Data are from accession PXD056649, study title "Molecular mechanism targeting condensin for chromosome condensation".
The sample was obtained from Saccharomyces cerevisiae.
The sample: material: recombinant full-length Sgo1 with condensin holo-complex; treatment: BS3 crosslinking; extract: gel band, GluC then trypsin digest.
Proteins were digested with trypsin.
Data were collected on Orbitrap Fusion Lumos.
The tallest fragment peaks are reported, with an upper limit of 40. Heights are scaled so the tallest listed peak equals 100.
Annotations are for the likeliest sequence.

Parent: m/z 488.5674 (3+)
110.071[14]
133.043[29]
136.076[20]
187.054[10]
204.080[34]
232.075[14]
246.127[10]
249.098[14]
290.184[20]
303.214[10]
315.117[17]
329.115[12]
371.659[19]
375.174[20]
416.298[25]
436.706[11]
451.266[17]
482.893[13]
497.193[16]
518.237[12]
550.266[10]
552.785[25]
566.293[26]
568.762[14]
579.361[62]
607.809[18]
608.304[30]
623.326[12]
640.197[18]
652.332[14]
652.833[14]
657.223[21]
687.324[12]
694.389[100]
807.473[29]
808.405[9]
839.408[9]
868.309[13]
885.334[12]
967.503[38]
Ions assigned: H immonium at 110.071, a1 at 133.043, Y immonium at 136.076, a2 at 204.080, b2 at 232.075, b4^2 at 249.098, y4^2 at 290.184, y2 at 303.214, b5^2 at 329.115, y3 at 416.298, p-17^3 at 482.893, b4 at 497.193, y8^2 at 552.785, y4 at 579.361, y9-18^2 at 607.809, y9-17^2 at 608.304, b5-17 at 640.197, y10^2 at 652.332, y10^2 iso1 at 652.833, b5 at 657.223, y5 at 694.389, y6 at 807.473, b7-17 at 868.309, b7 at 885.334, y7 at 967.503
Putative peptide: C(cam)AQHC(cam)IDYLRK, 99%
Modified residues: carbamidomethylation on C1 and carbamidomethylation on C5
Molecular formula: C61H98N20O18S2
Error: -0.4 ppm
Share of listed intensity explained: 75%
Cleavages seen: 9 of 10
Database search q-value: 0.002
Protein's organism: Saccharomyces cerevisiae
Specificity: one end was not made by the enzyme
Stretches of unproven order: R10-K11